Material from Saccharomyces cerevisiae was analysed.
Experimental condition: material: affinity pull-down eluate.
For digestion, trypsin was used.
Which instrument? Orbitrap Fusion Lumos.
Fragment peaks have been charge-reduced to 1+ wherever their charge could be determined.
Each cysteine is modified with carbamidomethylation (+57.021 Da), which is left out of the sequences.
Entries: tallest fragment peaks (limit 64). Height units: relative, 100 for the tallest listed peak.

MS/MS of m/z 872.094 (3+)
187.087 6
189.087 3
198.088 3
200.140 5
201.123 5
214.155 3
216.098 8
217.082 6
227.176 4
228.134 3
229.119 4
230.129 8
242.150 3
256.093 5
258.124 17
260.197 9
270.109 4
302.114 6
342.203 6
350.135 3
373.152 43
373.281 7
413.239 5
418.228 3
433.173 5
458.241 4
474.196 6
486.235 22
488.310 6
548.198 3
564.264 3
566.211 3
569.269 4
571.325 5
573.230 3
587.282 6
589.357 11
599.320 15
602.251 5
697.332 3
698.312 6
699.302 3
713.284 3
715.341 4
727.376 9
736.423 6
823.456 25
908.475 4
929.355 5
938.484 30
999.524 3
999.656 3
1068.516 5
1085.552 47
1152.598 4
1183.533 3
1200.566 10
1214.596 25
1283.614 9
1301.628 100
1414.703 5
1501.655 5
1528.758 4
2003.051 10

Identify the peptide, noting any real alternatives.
{"AWDLLQSGSQNISEFDSFTDILK": "99%"}

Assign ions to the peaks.
189.087  int. SE-CO
198.088  int. QS-H2O
200.140  int. NI-CO
201.123  int. IS
214.155  int. LQ-CO
216.098  int. QS
217.082  int. SE
227.176  int. LL
228.134  int. NI
229.119  int. DL
230.129  a2
242.150  int. LQ
258.124  b2
260.197  y2
302.114  int. WD
342.203  int. DLL
350.135  int. FDS
373.152  b3
373.281  y3
458.241  a4
486.235  b4
488.310  y4
571.325  a5
589.357  y5
599.320  b5
727.376  b6
736.423  y6
823.456  y7
938.484  y8
1068.516  b10-H2O
1085.552  y9
1183.533  b11-NH3
1200.566  b11
1214.596  y10
1283.614  y11-H2O
1301.628  y11
1414.703  y12
1528.758  y13